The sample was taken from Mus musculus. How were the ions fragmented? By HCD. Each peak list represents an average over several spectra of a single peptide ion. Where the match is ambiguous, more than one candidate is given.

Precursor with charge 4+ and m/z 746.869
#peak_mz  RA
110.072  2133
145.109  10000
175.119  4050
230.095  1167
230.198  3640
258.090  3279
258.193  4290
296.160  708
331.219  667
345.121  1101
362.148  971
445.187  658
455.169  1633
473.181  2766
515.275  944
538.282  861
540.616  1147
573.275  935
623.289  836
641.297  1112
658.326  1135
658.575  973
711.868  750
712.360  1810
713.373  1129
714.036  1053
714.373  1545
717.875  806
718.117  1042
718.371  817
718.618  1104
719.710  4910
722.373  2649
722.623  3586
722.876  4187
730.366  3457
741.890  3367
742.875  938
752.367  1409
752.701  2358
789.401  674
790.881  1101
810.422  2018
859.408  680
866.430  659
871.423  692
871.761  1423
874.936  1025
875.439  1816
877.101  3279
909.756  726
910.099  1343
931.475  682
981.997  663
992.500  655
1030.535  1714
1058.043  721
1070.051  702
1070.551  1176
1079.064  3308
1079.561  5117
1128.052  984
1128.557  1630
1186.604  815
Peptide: (itraq4)-IPC(cam)SQPPTIEHGSINLPRSS(ph)EERR
Match probability: 60%
Lower-ranked matches: (itraq4)-IPC(cam)SQPPTIEHGSINLPRS(ph)SEERR (25%); (itraq4)-IPC(cam)SQPPTIEHGS(ph)INLPRSSEERR (15%)
Localization is not certain.
From protein: Complement factor H (Cfh, P06909)
Position in protein: 865-888
Taxon: Mus musculus
Fragment ions (top candidate):
110.072 immonium H
145.109 whole tag
175.119 y1
230.095 PC(cam)-28 internal
230.198 a1
258.090 PC(cam) internal
258.193 b1
296.160 PPT internal
331.219 y2
345.121 PC(cam)S internal
473.181 PC(cam)SQ internal
515.275 b3
538.282 PPTIE internal
573.275 y14^3
658.326 y5-98
712.360 b5-18
713.373 y12-98^2
722.373 parent-98^4
722.623 parent-98^4 13C
722.876 parent-98^4 13C2
730.366 b5
741.890 y13-98^2
752.367 y19^3
752.701 y19^3 13C
790.881 y13^2
859.408 y14^2
874.936 y15-98^2
875.439 y15-98^2 13C
909.756 y23^3
910.099 y23^3 13C
931.475 y16-98^2
1030.535 y18-98^2
1079.064 y19-98^2
1079.561 y19-98^2 13C
1128.052 y19^2
1128.557 y19^2 13C
1186.604 y21-98^2